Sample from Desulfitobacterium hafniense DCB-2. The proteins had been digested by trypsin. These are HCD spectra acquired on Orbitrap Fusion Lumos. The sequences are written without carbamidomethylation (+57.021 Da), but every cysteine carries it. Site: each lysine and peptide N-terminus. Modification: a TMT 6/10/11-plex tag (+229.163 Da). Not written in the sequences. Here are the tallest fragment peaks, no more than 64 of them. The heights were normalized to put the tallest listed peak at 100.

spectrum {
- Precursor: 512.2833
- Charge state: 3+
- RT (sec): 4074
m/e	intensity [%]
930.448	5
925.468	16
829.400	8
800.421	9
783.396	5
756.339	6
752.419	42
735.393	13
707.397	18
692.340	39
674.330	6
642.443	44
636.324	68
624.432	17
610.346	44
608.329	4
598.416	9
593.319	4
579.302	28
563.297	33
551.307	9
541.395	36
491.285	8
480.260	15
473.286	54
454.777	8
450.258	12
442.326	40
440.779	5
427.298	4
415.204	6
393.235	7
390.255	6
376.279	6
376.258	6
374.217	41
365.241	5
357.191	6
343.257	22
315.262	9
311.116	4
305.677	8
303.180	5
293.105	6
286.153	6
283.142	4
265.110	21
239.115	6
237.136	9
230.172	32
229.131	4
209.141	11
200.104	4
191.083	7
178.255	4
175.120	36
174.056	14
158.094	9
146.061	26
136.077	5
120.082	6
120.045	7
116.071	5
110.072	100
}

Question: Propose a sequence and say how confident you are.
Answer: IVVTHEM[+15.9949]SFAR
Match confidence: 99%

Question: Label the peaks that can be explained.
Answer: Imm-H at 110.072, b4 at 642.443, b2 at 442.326, y6-CH4SO at 692.340, y1 at 175.120, b3 at 541.395, y5-CH4SO at 563.297, intact tag at 230.172, b1 at 343.257, b4-H2O at 624.432, y4 at 480.260, a1 at 315.262, y1-NH3 at 158.094, y7-CH4SO at 829.400, b6²⁺ at 454.777, y6 at 756.339, b5²⁺ at 390.255, Imm-F at 120.082, y8-CH4SO at 930.448, y2-NH3 at 229.131

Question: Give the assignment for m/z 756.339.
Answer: That peak, m/z 756.339, is y6: the last 6 residues (EMSFAR), charge 1+.

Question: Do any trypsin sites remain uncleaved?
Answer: No, none.

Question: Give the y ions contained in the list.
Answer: y1, y4 and y6.

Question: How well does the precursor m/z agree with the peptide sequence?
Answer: Expected m/z 512.2798; deviation +6.8 ppm.